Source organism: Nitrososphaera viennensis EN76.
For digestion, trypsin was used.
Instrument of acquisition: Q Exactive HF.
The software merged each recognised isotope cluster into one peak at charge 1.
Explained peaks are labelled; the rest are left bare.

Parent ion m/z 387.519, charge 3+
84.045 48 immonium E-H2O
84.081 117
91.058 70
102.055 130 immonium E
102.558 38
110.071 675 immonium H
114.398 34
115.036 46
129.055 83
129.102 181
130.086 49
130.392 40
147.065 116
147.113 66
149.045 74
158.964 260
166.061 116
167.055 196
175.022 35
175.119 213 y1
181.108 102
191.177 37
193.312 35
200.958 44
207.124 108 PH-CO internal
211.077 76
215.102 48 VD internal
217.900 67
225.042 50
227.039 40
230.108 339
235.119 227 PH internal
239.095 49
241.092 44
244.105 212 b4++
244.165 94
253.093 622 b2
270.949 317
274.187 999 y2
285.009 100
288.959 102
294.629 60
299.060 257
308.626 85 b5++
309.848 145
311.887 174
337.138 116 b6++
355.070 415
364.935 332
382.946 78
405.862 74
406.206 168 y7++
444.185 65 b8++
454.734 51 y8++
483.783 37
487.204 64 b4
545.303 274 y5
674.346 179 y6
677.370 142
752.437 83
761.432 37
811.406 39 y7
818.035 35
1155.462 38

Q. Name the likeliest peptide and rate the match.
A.
1) HDPHEGVDVR: confident, 99%

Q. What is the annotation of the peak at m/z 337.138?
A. For m/z 337.138, the assignment is b6++: the first 6 residues (HDPHEG), charge 2+.

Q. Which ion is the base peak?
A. m/z 274.187 = y2; the last 2 residues (VR), charge 1+.